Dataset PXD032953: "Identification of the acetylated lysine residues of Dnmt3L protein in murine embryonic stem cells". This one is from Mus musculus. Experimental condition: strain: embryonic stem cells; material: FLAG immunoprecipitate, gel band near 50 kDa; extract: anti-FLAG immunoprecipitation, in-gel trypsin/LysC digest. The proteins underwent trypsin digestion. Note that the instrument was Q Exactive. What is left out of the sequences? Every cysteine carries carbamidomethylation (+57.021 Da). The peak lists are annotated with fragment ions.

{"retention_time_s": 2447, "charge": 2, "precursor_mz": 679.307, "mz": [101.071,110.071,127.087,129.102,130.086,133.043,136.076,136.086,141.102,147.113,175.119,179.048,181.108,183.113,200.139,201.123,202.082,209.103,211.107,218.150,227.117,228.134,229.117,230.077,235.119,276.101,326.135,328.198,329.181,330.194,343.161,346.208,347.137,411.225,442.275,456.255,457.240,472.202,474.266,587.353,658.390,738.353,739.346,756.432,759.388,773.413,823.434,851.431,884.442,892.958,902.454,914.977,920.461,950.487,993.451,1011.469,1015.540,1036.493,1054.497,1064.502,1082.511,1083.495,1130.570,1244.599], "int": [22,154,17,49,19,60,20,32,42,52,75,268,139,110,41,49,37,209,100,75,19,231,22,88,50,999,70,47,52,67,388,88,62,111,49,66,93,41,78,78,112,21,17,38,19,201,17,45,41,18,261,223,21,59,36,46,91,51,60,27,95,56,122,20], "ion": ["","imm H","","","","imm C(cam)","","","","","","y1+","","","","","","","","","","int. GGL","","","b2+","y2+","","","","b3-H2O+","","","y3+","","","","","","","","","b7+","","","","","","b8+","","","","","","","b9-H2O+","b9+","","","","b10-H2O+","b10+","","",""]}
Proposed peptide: HPLFEGGLCAPC (0.99)
Mods: only the fixed ones; Elemental formula: C59H88N16O17S2; Share of listed intensity explained: 36%; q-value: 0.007; Taxon: Mus musculus; Order not fixed by the main ion series: H1-P2, L3-G7